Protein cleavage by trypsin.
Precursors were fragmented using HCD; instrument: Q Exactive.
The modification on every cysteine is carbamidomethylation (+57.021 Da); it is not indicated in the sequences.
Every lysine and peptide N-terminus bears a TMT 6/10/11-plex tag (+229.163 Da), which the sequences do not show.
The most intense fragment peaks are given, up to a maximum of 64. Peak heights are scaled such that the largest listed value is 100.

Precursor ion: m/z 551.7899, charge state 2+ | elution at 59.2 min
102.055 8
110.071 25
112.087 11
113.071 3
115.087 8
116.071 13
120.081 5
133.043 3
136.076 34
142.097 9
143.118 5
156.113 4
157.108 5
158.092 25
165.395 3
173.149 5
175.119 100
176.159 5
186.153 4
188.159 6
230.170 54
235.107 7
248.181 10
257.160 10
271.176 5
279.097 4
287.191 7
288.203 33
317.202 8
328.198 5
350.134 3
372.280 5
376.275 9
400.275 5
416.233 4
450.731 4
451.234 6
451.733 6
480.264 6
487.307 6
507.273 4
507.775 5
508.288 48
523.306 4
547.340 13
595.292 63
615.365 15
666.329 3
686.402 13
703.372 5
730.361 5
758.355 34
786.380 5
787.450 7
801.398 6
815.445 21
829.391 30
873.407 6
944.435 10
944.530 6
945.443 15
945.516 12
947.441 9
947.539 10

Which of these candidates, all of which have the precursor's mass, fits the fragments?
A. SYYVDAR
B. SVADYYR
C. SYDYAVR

C, i.e. SYDYAVR. Series b and y, matched ions: 4 for A, 4 for B and 8 for C.

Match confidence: 0.98
Fragment assignments: 112.087 [imm. R-NH3], 136.076 [imm. Y], 157.108 [y1-H2O], 158.092 [y1-NH3], 175.119 [y1], 230.170 [tag ion], 235.107 [internal YA], 257.160 [y2-NH3], 279.097 [internal YD], 317.202 [b1], 328.198 [y3-NH3], 350.134 [internal DYA], 480.264 [b2], 508.288 [y4], 595.292 [b3], 730.361 [a4], 758.355 [b4], 786.380 [y6], 801.398 [a5], 829.391 [b5]